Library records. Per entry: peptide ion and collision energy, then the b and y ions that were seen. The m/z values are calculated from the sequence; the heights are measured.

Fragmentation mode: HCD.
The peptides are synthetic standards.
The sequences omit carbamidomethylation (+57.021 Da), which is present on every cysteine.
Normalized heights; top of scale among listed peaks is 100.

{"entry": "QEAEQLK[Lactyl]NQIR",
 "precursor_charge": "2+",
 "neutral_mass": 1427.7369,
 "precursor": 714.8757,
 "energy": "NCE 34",
 "peak_mz": [1300.686,1171.643,1100.606,971.563,843.505,730.421,699.331,586.247,571.278,530.305,486.285,458.188,422.256,416.262,365.714,329.146,288.203,258.108,175.119],
 "i": [12,91,49,70,86,100,2,3,1,66,2,9,3,15,2,30,17,33,53],
 "annotation": ["y10","y9","y8","y7","y6","y5","b6","b5","b9^2","y4","y7^2","b4","y6^2","y3","y5^2","b3","y2","b2","y1"]}

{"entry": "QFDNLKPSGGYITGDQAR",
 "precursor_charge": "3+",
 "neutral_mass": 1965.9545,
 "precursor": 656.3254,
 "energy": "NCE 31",
 "peak_mz": [1221.586,1207.574,1124.533,1044.511,1037.501,987.489,980.480,930.468,923.458,919.955,846.421,843.436,788.908,760.395,746.383,711.357,675.344,660.833,647.311,618.288,611.297,604.291,546.263,519.254,505.204,489.242,462.233,391.161,380.701,374.215,324.159,276.134,246.156,245.124,175.119],
 "i": [24,4,6,1,5,1,5,1,3,2,4,1,3,25,1,1,7,1,100,5,10,1,45,1,2,10,1,1,2,25,4,8,3,1,11],
 "annotation": ["y12","b11","y11","b10","y10","b9","y9","b8","y8","y17^2","y16^2","b7","y15^2","y7","b6","b13^2","y13^2","b12^2","y6","b5","y12^2","b11^2","y5","y10^2","b4","y4","y8^2","b3","y7^2","y3","y6^2","b2","y2","y4^2","y1"]}

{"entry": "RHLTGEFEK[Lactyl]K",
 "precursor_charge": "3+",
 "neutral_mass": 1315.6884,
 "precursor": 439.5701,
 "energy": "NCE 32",
 "peak_mz": [1023.536,970.474,910.452,841.432,809.404,752.383,694.363,623.340,565.320,512.271,508.299,476.271,455.729,421.219,407.251,376.695,347.685,347.229,312.174,294.167,283.164,254.653,204.129,147.587,147.113],
 "i": [1,4,15,4,40,12,24,46,22,2,8,28,1,10,38,1,27,55,16,100,16,28,19,16,33],
 "annotation": ["y8","b8","y7","b7","y6","y5","b6","y4","b5","y8^2","b4","y3","y7^2","b7^2","b3","y5^2","b6^2","y2","y4^2","b2","b5^2","b4^2","b3^2","b2^2","y1"]}

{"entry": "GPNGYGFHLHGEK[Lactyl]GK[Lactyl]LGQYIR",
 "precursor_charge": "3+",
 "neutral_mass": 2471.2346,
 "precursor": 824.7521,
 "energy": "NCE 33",
 "peak_mz": [1529.807,1392.748,1149.569,1102.566,1074.055,1006.568,992.524,890.479,749.430,636.346,579.325,451.266,288.203,269.124,175.119,155.081],
 "i": [22,45,11,21,11,29,36,8,26,34,12,8,11,14,100,23],
 "annotation": ["y12","y11","b20^2","y18^2","y17^2","y8","y16^2","y14^2","y6","y5","y4","y3","y2","b3","y1","b2"]}

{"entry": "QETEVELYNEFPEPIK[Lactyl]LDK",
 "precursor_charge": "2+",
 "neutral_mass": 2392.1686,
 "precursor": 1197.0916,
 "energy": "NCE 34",
 "peak_mz": [1806.916,1677.873,1564.789,1401.726,1287.683,1235.543,1158.641,1011.572,914.519,829.394,785.477,716.310,688.424,587.267,575.340,488.199,375.224,359.156,262.140,258.108,147.113],
 "i": [6,7,19,21,10,3,31,87,8,3,100,9,3,8,51,18,19,16,17,27,8],
 "annotation": ["y14","y13","y12","y11","y10","b10","y9","y8","y7","b7","y6","b6","y5","b5","y4","b4","y3","b3","y2","b2","y1"]}

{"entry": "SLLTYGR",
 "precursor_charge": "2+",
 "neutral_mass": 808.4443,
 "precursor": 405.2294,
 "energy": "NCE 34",
 "peak_mz": [722.420,609.336,496.251,395.204,314.207,232.140,201.123,175.119],
 "i": [2,100,76,28,2,8,33,23],
 "annotation": ["y6","y5","y4","y3","b3","y2","b2","y1"]}

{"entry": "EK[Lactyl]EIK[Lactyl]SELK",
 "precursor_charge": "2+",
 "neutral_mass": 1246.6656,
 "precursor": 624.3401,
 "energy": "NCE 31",
 "peak_mz": [1118.630,918.514,859.441,789.472,772.409,676.388,559.819,551.287,476.271,459.209,430.224,395.239,389.239,330.166,260.197,147.113],
 "i": [3,100,3,62,5,100,10,2,88,15,19,9,13,49,55,67],
 "annotation": ["y8","y7","b6","y6","b5","y5","y8^2","b8^2","y4","b3","b6^2","y6^2","y3","b2","y2","y1"]}

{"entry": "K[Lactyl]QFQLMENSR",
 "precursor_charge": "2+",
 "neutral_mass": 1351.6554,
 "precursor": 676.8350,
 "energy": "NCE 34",
 "peak_mz": [1152.547,1024.488,877.420,749.361,636.277,604.309,505.237,476.250,376.194,329.182,262.151,175.119],
 "i": [17,100,34,34,30,4,15,13,13,44,6,21],
 "annotation": ["y9","y8","y7","y6","y5","b4","y4","b3","y3","b2","y2","y1"]}

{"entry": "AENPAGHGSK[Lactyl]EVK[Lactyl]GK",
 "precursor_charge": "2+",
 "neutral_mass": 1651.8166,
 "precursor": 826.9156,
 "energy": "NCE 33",
 "peak_mz": [1338.701,1249.581,1170.611,1150.512,1113.590,976.531,726.876,669.854,585.809,503.319,404.250,315.130,204.134,201.087,147.113],
 "i": [39,61,77,61,32,55,38,100,38,33,84,47,85,45,20],
 "annotation": ["y12","b12","y10","b11","y9","y8","y13^2","y12^2","y10^2","y4","y3","b3","y2","b2","y1"]}

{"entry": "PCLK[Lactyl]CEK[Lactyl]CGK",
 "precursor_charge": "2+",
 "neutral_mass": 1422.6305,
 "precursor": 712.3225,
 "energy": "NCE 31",
 "peak_mz": [610.759,571.291,204.134,147.113],
 "i": [8,8,100,81],
 "annotation": ["b8^2","b4","y2","y1"]}

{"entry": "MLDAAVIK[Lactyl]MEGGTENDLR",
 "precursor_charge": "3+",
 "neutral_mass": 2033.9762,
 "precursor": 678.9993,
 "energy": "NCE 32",
 "peak_mz": [1434.689,1321.605,1121.489,1045.542,990.449,914.502,861.406,804.385,747.363,717.848,714.385,661.306,646.315,601.301,517.273,502.233,457.754,431.207,360.159,288.203,245.132,175.119],
 "i": [4,6,43,1,58,10,100,28,11,1,21,14,28,44,28,40,8,33,28,71,25,27],
 "annotation": ["y12","y11","y10","b9","y9","b8","y8","y7","y6","y12^2","b7","y11^2","y5","b6","y4","b5","b8^2","y8^2","b3","y2","b2","y1"]}